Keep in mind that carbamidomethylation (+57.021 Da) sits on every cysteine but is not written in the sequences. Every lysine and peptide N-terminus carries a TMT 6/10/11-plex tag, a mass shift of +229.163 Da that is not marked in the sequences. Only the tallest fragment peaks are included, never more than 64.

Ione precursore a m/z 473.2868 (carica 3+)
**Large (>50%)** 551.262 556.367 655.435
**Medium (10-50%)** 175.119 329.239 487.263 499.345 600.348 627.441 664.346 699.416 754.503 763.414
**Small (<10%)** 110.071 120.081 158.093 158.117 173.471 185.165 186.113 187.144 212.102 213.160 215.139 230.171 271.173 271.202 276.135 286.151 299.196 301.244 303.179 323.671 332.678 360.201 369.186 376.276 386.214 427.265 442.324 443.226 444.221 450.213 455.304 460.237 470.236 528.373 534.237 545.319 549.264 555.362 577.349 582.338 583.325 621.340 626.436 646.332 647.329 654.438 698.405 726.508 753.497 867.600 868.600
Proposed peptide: VIGGVVITM[Oxidation]QR (high)
Monoisotopic mass: 1416.8326 Da
Backbone bonds with an ion: 10 of 10
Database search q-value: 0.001
Species: Chlamydomonas reinhardtii
Neutral mass: 1416.839 Da
Order not fixed by the main ion series: none
Annotation:
655.435: b_5
556.367: b_4
551.262: y_4
600.348: y_5-CH4SO
664.346: y_5
754.503: b_6
487.263: y_4-CH4SO
627.441: a_5
175.119: y_1
699.416: y_6-CH4SO
763.414: y_6
329.239: b_1
499.345: b_3
185.165: internal-VI-CO
450.213: y_3
442.324: b_2
230.171: intact tag
386.214: y_3-CH4SO
303.179: y_2
158.093: y_1-NH3
301.244: a_1
726.508: a_6
528.373: a_4
286.151: y_2-NH3
332.678: y_5++
534.237: y_4-NH3
276.135: y_4++
646.332: y_5-H2O
213.160: internal-VI
323.671: y_5-H2O++
215.139: internal-IT
187.144: internal-IT-CO

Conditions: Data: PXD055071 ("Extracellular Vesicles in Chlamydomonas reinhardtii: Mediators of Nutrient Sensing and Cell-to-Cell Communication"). Sample: Chlamydomonas reinhardtii. The protease used was trypsin. MS/MS on Orbitrap Fusion, fragmentation by HCD.